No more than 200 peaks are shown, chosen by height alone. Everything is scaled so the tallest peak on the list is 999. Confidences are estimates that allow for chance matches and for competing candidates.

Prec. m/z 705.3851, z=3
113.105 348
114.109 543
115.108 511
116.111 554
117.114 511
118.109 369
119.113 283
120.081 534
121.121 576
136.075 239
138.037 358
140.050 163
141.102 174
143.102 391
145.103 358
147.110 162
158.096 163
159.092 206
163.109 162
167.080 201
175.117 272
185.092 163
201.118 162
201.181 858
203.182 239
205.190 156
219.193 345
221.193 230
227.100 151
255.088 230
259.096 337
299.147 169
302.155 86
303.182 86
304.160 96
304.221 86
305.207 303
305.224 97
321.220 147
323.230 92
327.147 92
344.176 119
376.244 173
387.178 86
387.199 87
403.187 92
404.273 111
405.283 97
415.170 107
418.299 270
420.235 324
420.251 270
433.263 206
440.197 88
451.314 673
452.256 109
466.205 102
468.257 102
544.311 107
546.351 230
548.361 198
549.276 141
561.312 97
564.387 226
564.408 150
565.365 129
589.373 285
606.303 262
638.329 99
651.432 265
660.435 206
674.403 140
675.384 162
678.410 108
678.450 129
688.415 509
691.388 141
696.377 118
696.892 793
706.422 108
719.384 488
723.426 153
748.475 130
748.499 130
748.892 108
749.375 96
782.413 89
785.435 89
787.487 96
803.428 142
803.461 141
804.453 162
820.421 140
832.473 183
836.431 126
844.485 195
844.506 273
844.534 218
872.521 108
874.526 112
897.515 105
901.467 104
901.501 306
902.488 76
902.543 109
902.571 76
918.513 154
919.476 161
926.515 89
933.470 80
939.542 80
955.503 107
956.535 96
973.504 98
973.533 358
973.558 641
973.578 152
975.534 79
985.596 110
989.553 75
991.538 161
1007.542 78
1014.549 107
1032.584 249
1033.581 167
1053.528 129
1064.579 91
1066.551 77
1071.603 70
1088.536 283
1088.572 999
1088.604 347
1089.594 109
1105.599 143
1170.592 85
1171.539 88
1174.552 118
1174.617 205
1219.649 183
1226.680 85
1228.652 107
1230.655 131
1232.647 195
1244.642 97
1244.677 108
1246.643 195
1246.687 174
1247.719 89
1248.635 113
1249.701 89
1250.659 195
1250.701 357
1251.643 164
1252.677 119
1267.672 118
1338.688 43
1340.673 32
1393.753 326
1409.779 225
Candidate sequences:
#1 (itraq8)-LQEQVMEGFPSIK(itraq8) 90%
Formula: C81[13C]14H156N22[15N]2O27S; Explained intensity: 19%; Bonds covered: 9 of 12; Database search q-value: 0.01; Protein match: Nucleoporin Nup133/Nup155-like N-terminal domain-containing protein (Ahy_A07g031076, A0A445C2T7); Species: Arachis hypogaea; Measured neutral mass: 2113.133 Da
Matched peaks:
ion	m/z
reporter ion	113.105
reporter ion	114.109
reporter ion	115.108
reporter ion	116.111
reporter ion	117.114
reporter ion	118.109
reporter ion	119.113
reporter ion	121.121
b1+	418.299
y1+	451.314
b2+	546.351
y2+	564.408
y3+	651.432
y4+	748.499
b4-H2O+	785.435
b4+	803.461
b5+	902.543
y7-NH3+	1064.579
b8+	1219.649

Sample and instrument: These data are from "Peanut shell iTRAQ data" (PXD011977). Sample source (organism): Arachis hypogaea. Experimental condition: run type: fraction series; material: shell; extract: high-pH reversed-phase peptide fraction; itraq channels: mixed treatment conditions. Enzyme: trypsin. The mass spectrometer was TripleTOF 5600.